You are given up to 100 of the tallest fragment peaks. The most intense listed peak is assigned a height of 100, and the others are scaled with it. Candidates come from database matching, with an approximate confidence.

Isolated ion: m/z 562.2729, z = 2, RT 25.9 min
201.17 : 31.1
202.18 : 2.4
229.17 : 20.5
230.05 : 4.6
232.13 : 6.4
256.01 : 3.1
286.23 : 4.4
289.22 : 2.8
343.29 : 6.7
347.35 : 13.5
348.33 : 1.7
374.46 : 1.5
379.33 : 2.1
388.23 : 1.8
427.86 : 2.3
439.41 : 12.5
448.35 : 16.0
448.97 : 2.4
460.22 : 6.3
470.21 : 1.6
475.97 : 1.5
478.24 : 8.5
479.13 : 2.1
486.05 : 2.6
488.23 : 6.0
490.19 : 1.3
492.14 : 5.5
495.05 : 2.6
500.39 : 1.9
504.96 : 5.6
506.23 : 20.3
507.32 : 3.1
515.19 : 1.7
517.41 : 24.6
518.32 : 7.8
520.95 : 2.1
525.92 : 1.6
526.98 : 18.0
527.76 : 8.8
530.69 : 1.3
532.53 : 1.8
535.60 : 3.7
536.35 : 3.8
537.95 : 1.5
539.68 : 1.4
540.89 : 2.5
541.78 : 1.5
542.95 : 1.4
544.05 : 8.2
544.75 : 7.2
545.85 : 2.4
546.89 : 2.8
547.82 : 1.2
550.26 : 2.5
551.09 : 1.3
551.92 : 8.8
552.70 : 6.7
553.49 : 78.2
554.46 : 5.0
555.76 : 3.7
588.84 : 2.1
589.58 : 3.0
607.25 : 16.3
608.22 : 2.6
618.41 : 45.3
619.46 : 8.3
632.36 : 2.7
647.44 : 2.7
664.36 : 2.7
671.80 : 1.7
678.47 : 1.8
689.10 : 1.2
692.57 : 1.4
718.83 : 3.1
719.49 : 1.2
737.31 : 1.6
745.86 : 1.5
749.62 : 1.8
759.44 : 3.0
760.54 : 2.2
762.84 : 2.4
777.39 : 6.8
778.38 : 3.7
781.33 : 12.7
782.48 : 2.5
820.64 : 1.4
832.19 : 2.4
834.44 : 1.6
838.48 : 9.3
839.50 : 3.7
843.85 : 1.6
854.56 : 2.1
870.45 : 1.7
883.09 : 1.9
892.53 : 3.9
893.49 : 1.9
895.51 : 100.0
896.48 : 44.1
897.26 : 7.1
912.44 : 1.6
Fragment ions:
* 232.13 = y2 +GR
* 347.35 = y3 +D
* 460.22 = y4 +L
* 517.41 = y5 +G
* 618.41 = y6 +T
* 781.33 = y7 +Y
* 838.48 = y8 +G
* 895.51 = y9 +G
* 448.35 = y9++
* 229.17 = b2 +DI
* 286.23 = b3 +G
* 343.29 = b4 +G
* 506.23 = b5 +Y
* 607.25 = b6 +T
* 664.36 = b7 +G
* 777.39 = b8 +L
* 892.53 = b9 +D
* 439.41 = y9-H2O++
* 488.23 = b5-H2O
* 759.44 = b8-H2O
* 201.17 = a2
* 478.24 = a5
* 553.49 = prec-H2O++
* 507.32 = b5 isotope
* 518.32 = y5 isotope
* 608.22 = b6 isotope
* 619.46 = y6 isotope
* 778.38 = b8 isotope
* 782.48 = y7 isotope
* 839.50 = y8 isotope
* 893.49 = b9 isotope
* 896.48 = y9 isotope
Potential peptides: {"DIGGYTGLDGR": "secure"}
Theoretical neutral mass: 1122.5306 Da
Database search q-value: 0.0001
Observed mass: 1122.531 Da
Residues whose order the peaks leave open: D1-I2, G10-R11

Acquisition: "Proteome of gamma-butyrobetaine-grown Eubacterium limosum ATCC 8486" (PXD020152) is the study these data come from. The sample under study is from Eubacterium limosum. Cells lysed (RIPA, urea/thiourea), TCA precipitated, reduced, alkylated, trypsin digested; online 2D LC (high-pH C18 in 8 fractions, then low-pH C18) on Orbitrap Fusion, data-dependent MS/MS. Recorded for this sample: strain: ATCC 8486; genome: CP019962.1; material: cells; treatment: gamma-butyrobetaine as growth substrate; dose: 50 mM; medium: defined anaerobic low salt medium. Proteins were digested with trypsin. The instrument used was Orbitrap Fusion. MS2 resolution: low (0.5 m/z tolerance).